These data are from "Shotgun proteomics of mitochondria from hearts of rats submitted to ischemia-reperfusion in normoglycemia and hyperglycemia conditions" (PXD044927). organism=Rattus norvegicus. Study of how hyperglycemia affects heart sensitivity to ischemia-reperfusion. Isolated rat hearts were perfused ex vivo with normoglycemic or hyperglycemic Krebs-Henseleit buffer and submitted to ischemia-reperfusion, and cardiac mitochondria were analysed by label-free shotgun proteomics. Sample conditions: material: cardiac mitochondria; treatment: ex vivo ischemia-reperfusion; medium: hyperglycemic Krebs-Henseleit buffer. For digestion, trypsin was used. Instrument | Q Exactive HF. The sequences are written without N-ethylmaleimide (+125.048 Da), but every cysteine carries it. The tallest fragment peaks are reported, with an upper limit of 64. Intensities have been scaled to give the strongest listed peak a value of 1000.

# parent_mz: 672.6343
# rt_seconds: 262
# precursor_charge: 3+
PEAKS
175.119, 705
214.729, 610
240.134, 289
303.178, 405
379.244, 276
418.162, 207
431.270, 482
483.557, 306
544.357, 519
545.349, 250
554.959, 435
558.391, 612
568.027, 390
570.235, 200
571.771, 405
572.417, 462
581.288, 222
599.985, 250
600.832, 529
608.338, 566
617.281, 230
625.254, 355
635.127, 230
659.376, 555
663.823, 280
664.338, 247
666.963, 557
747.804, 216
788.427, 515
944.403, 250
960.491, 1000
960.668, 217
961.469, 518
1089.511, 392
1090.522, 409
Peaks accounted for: 175.119 (y1+ +R), 303.178 (y2+ +Q), 431.270 (y3+ +K), 544.357 (y4+ +L), 659.376 (y5+ +D), 788.427 (y6+ +E), 960.491 (y8+ +GD), 1089.511 (y9+ +E), 944.403 (y16++), 625.254 (b5+), 240.134 (b2-H2O+), 666.963 (precursor-NH3+++), 1090.522 (y9+ 13C)
Best hit: KEDDHSSQEGDEDLKQR
Probability: 0.99
Calculated monoisotopic mass: 2014.8828 Da; Error: -0.9 ppm; Share of listed intensity explained: 46%; Backbone bonds with an ion: 10 of 16; Protein: Histidine-rich calcium binding protein (Hrc, Q80W59); Precursor neutral mass: 2014.881 Da; Residues whose order the peaks leave open: E2-H5, S6-Q8, G10-D11